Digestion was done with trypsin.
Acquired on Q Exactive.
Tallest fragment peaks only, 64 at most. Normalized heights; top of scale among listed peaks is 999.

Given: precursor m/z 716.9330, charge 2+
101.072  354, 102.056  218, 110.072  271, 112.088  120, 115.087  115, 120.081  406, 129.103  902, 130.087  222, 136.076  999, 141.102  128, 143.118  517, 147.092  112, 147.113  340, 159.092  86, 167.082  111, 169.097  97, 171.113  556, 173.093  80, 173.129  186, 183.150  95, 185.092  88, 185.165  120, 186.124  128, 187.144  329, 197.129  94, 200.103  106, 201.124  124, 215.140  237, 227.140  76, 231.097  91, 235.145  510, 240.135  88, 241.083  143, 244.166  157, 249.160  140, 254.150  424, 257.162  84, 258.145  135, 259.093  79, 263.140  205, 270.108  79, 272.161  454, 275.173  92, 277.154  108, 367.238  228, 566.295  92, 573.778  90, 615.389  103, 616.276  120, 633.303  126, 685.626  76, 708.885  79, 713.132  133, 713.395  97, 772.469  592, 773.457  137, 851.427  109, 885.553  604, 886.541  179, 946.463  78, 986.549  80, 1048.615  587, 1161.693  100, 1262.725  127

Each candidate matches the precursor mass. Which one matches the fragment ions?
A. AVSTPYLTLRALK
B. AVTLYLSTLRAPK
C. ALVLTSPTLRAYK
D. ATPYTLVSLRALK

AVTLYLSTLRAPK, candidate B.

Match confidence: very strong
Interpreted peaks: 147.113 y1, 244.166 y2, 772.469 y7, 885.553 y8, 1048.615 y9, 1161.693 y10, 171.113 b2, 272.161 b3, 129.103 y1-H2O, 130.087 y1-NH3, 227.140 y2-NH3, 254.150 b3-H2O, 367.238 b4-H2O, 143.118 a2, 141.102 internal AP-CO, 169.097 internal AP, 173.129 internal VT-CO, 187.144 internal TL-CO, 197.129 internal TL-H2O, 201.124 internal VT, 215.140 internal TL, 249.160 internal LY-CO, 277.154 internal LY, 112.088 imm(R-NH3), 136.076 imm(Y)